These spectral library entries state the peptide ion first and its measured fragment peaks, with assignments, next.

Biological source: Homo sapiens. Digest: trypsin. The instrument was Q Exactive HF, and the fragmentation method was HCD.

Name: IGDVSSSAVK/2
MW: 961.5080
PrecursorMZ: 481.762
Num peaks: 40
120.081 24
129.103 88 y1-H2O
130.087 29 y1-NH3
136.076 44
143.118 9 a2
147.113 37 y1
158.093 12
171.113 13 b2
173.129 100
175.120 72
181.061 13
187.108 16
201.125 30
215.140 11
216.099 16
244.094 11
258.145 11 a3
286.141 21 b3
288.204 11
331.126 9
381.216 12
416.257 18
486.623 9
531.289 27
545.343 18
578.317 33 y6
630.363 20
674.393 14
677.390 15 y7
704.339 12
730.366 11
744.406 9
745.387 52
761.417 85
780.369 18
781.376 24
792.414 13 y8
815.377 9
849.436 52 y9
856.415 12
Match probability: 0.99